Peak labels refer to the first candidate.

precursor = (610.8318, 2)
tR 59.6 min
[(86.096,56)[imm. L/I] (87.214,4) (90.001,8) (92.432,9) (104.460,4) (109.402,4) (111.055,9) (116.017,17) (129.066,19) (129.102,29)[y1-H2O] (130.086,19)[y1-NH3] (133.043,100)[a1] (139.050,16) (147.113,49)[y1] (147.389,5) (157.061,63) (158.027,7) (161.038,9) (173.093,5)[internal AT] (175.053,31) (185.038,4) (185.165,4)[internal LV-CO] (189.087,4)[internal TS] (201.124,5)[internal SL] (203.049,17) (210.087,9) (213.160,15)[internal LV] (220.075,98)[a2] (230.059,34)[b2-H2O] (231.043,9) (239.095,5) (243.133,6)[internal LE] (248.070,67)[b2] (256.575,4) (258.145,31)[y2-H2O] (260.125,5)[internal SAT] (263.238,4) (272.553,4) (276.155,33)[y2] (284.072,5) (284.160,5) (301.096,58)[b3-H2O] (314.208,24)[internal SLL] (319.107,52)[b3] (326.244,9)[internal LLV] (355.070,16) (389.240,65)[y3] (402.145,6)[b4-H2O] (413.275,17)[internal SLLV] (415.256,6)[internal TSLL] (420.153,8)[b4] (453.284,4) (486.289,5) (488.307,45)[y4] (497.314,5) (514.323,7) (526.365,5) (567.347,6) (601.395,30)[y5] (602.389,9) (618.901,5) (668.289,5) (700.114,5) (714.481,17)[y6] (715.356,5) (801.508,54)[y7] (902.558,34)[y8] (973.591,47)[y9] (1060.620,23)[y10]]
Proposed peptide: C[+57.0215]SATSLLVLEK
Certainty: tentative
Alternatives: C[+57.0215]SATSILVLEK (tentative)
Mass alone cannot separate the I and L versions.
Observed mass: 1219.649 Da

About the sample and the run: Experimental condition: organism: Helicobacter pylori. Protease: trypsin.